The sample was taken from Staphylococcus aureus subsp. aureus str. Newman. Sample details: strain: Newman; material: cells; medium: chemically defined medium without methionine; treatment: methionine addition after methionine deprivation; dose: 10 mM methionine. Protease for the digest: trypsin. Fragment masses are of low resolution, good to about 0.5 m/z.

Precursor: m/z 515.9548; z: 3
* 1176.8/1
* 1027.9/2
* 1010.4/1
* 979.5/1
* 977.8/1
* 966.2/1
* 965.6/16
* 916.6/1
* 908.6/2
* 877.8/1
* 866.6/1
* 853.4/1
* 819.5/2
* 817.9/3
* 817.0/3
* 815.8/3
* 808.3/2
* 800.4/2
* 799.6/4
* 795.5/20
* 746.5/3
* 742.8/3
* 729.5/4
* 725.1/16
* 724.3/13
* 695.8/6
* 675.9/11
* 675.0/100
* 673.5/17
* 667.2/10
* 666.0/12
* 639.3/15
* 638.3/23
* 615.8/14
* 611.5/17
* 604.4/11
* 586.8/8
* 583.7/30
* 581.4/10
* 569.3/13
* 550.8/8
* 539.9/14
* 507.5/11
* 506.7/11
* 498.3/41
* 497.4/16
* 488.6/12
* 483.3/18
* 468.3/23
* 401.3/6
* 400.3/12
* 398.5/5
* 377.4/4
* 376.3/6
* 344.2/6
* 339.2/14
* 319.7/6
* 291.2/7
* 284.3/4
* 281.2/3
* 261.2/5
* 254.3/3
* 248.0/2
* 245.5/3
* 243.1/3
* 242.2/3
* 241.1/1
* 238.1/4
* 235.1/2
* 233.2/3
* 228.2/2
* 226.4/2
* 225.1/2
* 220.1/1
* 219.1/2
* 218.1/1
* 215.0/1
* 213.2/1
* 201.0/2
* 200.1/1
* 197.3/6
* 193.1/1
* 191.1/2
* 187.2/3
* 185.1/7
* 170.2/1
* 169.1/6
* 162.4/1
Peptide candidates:
1. VLGIDAPEIGIEPGR[Label:13C(6)15N(4)] 0.99
Modifications: a heavy SILAC label on R15
Explained intensity: 35%
Bonds covered: 9 of 14
From protein: Diaminopimelate decarboxylase (lysA, A0A0H3KCP4)
Position in protein: 268-282
Organism: Staphylococcus aureus
Precursor neutral mass: 1544.843 Da
Order taken from the database: L2-D5, P7-E8, P13-G14
Peak annotations: y1+ 185.1, y5++ 291.2, y6++ 319.7, y3+ 339.2, y7++ 376.3, b8++ 398.5, y4+ 468.3, b10++ 483.3, b5+ 498.3, b11++ 539.9, b6+ 569.3, y5+ 581.4, b12++ 604.4, y6+ 638.3, y14++ 724.3, b8+ 795.5, b10+ 965.6